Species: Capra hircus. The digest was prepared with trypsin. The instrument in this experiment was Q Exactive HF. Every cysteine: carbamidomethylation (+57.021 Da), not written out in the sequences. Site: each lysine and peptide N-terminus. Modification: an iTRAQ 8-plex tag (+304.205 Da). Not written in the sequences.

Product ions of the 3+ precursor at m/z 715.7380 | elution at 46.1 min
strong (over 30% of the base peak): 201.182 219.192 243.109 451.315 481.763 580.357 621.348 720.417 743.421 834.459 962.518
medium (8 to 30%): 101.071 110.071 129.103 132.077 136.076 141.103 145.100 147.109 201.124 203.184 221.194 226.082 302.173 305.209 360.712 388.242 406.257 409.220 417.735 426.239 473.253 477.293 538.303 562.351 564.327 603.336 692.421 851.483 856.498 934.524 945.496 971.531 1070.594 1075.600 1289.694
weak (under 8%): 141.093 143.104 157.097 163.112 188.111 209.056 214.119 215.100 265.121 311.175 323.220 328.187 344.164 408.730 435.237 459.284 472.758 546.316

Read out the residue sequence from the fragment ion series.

For precursor m/z 715.7380 and charge 3+: neutral mass 2144.192 Da.

y ladder from the C-terminus, baseline water + proton = 19.018:
y1 451.315: +432.297 = K(+304.21)
y2 580.357: +129.042 = E
y3 743.421: +163.064 = Y
y4 856.498: +113.077 = L/I
y5 971.531: +115.033 = D
y6 1070.594: +99.063 = V
From the last y ion to the whole peptide (MH+): 1074.61 = an unread stretch

From a start of one proton (1.007), the b ions read from the N-terminal end:
b1 406.257: +405.250 = T with the terminal +304.21
b2 477.293: +71.036 = A
b3 564.327: +87.034 = S
b4 621.348: +57.021 = G
b5 720.417: +99.069 = V
b6 834.459: +114.042 = N
b7 962.518: +128.059 = Q
b8 1075.600: +113.082 = L/I
b10 1289.694: +214.094 = maybe D + V; order not shown

Record: peptide TASGVNQLVDIYEK, matched; mass 2144.194 Da, calculated. Note that the steps do not separate L from I.

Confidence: confident
Peaks accounted for:
451.315 → y1
580.357 → y2
743.421 → y3
856.498 → y4
971.531 → y5
1070.594 → y6
406.257 → b1
477.293 → b2
564.327 → b3
621.348 → b4
720.417 → b5
834.459 → b6
962.518 → b7
1075.600 → b8
1289.694 → b10
562.351 → y2-18
459.284 → b2-18
546.316 → b3-18
603.336 → b4-18
945.496 → b7-17
692.421 → a5
934.524 → a7
129.103 → internal GV-28
157.097 → internal GV
214.119 → internal VN
215.100 → internal VD
243.109 → internal NQ
328.187 → internal LVD
101.071 → imm(Q)
136.076 → imm(Y)
305.209 → whole tag